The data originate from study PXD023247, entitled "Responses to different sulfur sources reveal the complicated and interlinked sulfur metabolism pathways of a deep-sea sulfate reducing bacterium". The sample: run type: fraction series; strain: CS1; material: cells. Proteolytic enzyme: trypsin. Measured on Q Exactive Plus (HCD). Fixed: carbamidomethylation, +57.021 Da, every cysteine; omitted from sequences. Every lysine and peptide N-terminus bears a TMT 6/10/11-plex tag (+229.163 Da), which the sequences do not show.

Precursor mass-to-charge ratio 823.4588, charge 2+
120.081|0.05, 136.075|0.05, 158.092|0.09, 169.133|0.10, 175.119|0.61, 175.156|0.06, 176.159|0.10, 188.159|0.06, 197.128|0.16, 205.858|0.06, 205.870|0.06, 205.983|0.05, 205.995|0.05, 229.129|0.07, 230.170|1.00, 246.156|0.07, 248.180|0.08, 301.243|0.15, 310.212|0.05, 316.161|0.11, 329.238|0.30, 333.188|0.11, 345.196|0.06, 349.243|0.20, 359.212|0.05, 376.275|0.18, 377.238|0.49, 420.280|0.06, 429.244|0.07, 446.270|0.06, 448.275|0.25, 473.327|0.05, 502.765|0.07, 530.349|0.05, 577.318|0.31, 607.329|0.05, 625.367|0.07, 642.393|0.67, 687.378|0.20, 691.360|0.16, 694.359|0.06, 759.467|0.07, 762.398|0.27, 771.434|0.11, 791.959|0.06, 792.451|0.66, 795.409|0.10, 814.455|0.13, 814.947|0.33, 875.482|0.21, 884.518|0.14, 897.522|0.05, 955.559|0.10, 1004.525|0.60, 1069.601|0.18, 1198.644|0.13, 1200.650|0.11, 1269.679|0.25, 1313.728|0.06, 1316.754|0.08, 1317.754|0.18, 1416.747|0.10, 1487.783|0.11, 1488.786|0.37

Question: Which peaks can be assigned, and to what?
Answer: {"175.119": "y1 +R", "246.156": "y2 +A", "333.188": "y3 +S", "446.270": "y4 +I", "642.393": "y6 +PV", "771.434": "y7 +E", "884.518": "y8 +L", "955.559": "y9 +A", "1069.601": "y10 +N", "1198.644": "y11 +E", "1269.679": "y12 +A", "377.238": "b1 +F", "448.275": "b2 +A", "577.318": "b3 +E", "691.360": "b4 +N", "762.398": "b5 +A", "875.482": "b6 +L", "1004.525": "b7 +E", "1200.650": "b9 +PV", "1313.728": "b10 +I", "158.092": "y1-NH3", "229.129": "y2-NH3", "316.161": "y3-NH3", "429.244": "y4-NH3", "625.367": "y6-NH3", "349.243": "a1", "420.280": "a2", "814.455": "parent-H2O^2+", "814.947": "parent-NH3^2+", "169.133": "internal-PV-CO", "197.128": "internal-PV", "310.212": "internal-PVI", "120.081": "imm F", "230.170": "tag ion"}

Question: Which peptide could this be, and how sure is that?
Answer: FAENALEPVISAR
Reliability: very high, 99%
Next best: -

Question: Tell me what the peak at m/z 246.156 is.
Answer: What appears at m/z 246.156 is y2, namely the last 2 residues (AR), charge 1+.

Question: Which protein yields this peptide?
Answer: Superoxide dismutase (E8L03_16435, A0ABX6NL54), residues 51 to 63 (shared; other genes: 1).

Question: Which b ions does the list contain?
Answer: b1, b2, b3, b4, b5, b6, b7, b9 and b10.

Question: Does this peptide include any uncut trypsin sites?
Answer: Count: 0.